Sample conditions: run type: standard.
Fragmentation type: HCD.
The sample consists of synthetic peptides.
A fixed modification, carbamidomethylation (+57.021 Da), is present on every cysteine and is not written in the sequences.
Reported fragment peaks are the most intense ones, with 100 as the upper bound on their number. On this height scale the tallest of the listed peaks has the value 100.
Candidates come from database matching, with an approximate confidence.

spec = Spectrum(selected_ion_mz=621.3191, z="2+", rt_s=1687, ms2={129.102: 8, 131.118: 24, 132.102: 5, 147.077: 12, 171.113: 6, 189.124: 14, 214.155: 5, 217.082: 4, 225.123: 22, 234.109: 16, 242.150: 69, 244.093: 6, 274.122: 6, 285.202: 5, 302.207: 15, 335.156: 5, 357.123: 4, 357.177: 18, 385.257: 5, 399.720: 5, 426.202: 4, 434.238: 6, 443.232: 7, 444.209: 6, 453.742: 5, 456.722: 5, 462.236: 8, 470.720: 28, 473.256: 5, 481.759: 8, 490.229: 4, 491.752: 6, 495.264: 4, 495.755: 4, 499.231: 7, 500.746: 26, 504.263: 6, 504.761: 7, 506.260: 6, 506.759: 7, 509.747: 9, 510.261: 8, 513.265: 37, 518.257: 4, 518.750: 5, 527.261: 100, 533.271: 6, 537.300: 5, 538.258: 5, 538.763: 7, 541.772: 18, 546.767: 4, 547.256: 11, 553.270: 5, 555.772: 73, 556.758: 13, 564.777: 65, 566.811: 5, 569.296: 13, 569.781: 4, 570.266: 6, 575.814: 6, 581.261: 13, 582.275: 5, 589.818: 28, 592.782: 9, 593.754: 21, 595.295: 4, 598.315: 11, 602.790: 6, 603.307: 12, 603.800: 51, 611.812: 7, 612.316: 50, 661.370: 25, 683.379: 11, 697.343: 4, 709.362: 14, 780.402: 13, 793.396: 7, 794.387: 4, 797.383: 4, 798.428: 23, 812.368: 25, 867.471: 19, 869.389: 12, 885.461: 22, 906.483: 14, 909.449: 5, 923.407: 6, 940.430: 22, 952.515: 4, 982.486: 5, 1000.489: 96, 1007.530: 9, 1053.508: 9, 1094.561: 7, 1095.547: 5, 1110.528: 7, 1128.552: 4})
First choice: LQDSHKACLGL
Confidence in the match: 99%
Elemental formula: C52H88N16O17S | Error: +0.2 ppm | Cleavages seen: 10 of 10 | Precursor neutral mass: 1240.624 Da
Fragment annotation:
132.102: y1
171.113: y2-H2O
189.124: y2
214.155: a2
225.123: b2-NH3
242.150: b2
244.093: int(QD)
274.122: int(CL)
302.207: y3
357.177: b3
399.720: y7++
426.202: b4-H2O
443.232: y8++
444.209: b4
462.236: y4
470.720: b8++
473.256: int(KACL)
500.746: y9++
518.257: b9-H2O++
518.750: b9-NH3++
527.261: b9++
533.271: y5
546.767: b10-H2O++
547.256: b10-NH3++
553.270: a5
555.772: b10++
564.777: y10++
581.261: b5
612.316: precursor-H2O++
661.370: y6
709.362: b6
780.402: b7
798.428: y7
885.461: y8
923.407: b8-NH3
940.430: b8
982.486: y9-H2O
1000.489: y9
1053.508: b9
1110.528: b10
1128.552: y10